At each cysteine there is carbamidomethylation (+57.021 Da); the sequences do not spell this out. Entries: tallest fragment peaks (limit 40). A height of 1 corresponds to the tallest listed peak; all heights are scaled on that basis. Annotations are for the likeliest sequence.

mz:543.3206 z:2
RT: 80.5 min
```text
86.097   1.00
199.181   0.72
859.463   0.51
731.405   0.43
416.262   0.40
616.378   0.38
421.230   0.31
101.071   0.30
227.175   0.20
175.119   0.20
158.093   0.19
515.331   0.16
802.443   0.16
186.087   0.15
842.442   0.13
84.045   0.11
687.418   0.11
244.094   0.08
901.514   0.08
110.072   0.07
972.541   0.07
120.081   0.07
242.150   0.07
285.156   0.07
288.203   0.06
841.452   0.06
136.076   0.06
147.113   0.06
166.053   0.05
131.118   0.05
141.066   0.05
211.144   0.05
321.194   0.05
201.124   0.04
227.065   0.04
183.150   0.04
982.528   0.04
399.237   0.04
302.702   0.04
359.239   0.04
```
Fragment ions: 175.119 y1, 288.203 y2, 359.239 y3, 416.262 y4, 515.331 y5, 616.378 y6, 731.405 y7, 859.463 y8, 972.541 y9, 227.175 b2, 158.093 y1-NH3, 399.237 y4-NH3, 841.452 y8-H2O, 842.442 y8-NH3, 421.230 y8-H2O 2+, 199.181 a2, 201.124 internal-TV, 242.150 internal-LQ, 244.094 internal-QD, 84.045 imm Q-NH3, 86.097 imm L/I, 101.071 imm Q
Assignment: LLQDTVGAIR, probability 99%
Chemical formula: C47H84N14O15 | Theoretical neutral mass: 1084.6241 Da | Precursor mass error: +2.4 ppm | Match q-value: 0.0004 | Species: Caenorhabditis elegans
Probably co-isolated: NAVDATLLGGR [z=2] - 186.087 b2, 285.156 b3, 687.418 y7, 802.443 y8, 901.514 y9

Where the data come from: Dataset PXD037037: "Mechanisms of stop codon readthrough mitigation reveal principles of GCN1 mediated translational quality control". The study's record names Caenorhabditis elegans and Homo sapiens. Protein digestion was performed with trypsin. Peptides were fragmented with HCD and the spectra were recorded on Q Exactive HF.